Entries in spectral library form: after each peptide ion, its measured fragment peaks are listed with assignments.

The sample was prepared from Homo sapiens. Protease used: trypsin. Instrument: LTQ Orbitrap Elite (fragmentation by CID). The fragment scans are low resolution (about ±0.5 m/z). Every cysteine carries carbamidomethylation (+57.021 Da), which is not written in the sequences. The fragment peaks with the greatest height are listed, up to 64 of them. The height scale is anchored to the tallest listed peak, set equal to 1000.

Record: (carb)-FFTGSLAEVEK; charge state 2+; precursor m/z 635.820
177.21 / 232
191.16 / 154 (b1)
221.06 / 196
276.25 / 203 (y2)
338.23 / 207 (b2)
375.39 / 207 (y3)
395.32 / 151
439.24 / 412 (b3)
440.41 / 156 (b3 iso1)
458.53 / 168
478.22 / 171 (b4-H2O)
498.31 / 150
504.23 / 975 (y4)
505.22 / 214 (y4 iso1)
522.68 / 151
532.04 / 621
540.87 / 414 (y10++)
552.91 / 173
556.40 / 171
557.27 / 423
558.17 / 259
573.60 / 183
575.32 / 976 (y5)
576.23 / 283 (y5 iso1)
577.28 / 191
583.30 / 298 (b5)
589.37 / 154
590.28 / 164
591.29 / 239
596.38 / 274
597.43 / 296
599.26 / 196
600.12 / 410
601.34 / 214
602.25 / 321
605.26 / 1000
606.07 / 404
607.23 / 182
608.13 / 467
609.42 / 237
617.52 / 245
618.52 / 411
666.95 / 258
670.57 / 271
678.28 / 441
679.51 / 155
688.65 / 367
690.15 / 284
694.71 / 154
696.54 / 239
714.70 / 260
748.44 / 244
749.36 / 200
766.02 / 223
767.39 / 916 (b7)
768.51 / 219 (b7 iso1)
775.53 / 368 (y7)
777.96 / 168
832.49 / 405 (y8)
833.63 / 298
933.56 / 184 (y9)
995.67 / 187 (b9)
1080.76 / 230
1124.63 / 273 (b10)
Confidence: 90%